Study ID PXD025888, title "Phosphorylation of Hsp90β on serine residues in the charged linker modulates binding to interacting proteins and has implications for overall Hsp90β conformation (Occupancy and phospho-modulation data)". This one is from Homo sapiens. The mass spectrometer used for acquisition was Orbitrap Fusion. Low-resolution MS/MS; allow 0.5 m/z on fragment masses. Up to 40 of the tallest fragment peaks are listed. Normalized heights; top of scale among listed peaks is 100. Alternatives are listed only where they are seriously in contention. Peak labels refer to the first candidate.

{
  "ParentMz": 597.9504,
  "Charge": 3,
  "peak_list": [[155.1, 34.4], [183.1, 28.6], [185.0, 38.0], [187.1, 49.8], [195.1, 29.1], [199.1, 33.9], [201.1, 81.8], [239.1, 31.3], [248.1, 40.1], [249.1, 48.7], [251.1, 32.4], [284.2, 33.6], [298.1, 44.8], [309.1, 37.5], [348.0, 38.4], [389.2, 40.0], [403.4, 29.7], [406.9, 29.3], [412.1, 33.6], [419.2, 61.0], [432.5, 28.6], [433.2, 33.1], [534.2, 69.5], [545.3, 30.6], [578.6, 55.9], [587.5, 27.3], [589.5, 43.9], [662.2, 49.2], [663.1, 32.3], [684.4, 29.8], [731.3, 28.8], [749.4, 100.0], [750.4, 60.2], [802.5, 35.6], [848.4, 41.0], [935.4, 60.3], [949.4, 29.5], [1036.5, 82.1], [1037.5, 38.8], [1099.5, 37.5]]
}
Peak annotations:
y1 +R(+10.01) 185.0
y3 +FS 419.2
y4 +D 534.2
y5 +Q 662.2
y6 +S 749.4
y7 +V 848.4
y8 +S 935.4
y9 +T 1036.5
y10++ +H 587.5
y6-H2O 731.3
b2-NH3 195.1
y6 isotope 750.4
y9 isotope 1037.5
Candidate: NPMYIHTSVSQDFSR(+10.01) (confidence 99%)
Modifications: a heavy SILAC label on R15
Formula: C71[13C]6H116N18[15N]4O25S
Theoretical neutral mass: 1790.8285 Da
Intensity explained: 40%
Cleavages seen: 9 of 14
Measured neutral mass: 1790.829 Da